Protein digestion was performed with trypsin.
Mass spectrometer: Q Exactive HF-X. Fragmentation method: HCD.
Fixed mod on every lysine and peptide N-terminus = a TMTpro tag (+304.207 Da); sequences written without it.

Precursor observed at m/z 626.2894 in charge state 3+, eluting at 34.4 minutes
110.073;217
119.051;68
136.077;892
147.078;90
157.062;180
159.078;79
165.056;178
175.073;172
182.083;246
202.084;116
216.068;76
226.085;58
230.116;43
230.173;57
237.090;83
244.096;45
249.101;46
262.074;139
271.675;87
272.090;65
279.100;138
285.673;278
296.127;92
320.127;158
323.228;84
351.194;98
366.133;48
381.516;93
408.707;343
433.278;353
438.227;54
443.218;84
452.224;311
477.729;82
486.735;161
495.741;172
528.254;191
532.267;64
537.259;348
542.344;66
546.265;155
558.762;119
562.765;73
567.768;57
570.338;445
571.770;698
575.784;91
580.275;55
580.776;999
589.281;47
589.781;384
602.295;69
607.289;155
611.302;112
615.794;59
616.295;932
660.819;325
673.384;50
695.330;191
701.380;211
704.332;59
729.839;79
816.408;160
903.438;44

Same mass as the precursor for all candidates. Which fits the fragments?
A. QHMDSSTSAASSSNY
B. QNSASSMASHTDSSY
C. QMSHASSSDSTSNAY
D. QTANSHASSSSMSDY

A
Matching the b and y ions to the spectrum gives 16 for A, 2 for B, 2 for C and 2 for D.

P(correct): 99%
Annotation: 182.08 (y(1)+), 296.13 (y(2)+), 433.28 (b(1)+), 570.34 (b(2)+), 285.67 (b(2)++), 701.38 (b(3)+), 351.19 (b(3)++), 816.41 (b(4)+), 408.71 (b(4)++), 903.44 (b(5)+), 452.22 (b(5)++), 495.74 (b(6)++), 546.27 (b(7)++), 589.78 (b(8)++), 660.82 (b(10)++), 704.33 (b(11)++), 279.10 (y(2)-NH3+), 366.13 (y(3)-NH3+), 443.22 (b(5)-H2O++), 486.74 (b(6)-H2O++), 537.26 (b(7)-H2O++), 580.78 (b(8)-H2O++), 616.30 (b(9)-H2O++), 695.33 (b(11)-H2O++), 542.34 (a(2)+), 673.38 (a(3)+), 147.08 (internal-SS-CO), 157.06 (internal-SS-H2O), 159.08 (internal-SA), 175.07 (internal-SS), 202.08 (internal-SN), 230.12 (internal-SAA), 110.07 (imm(H)), 136.08 (imm(Y))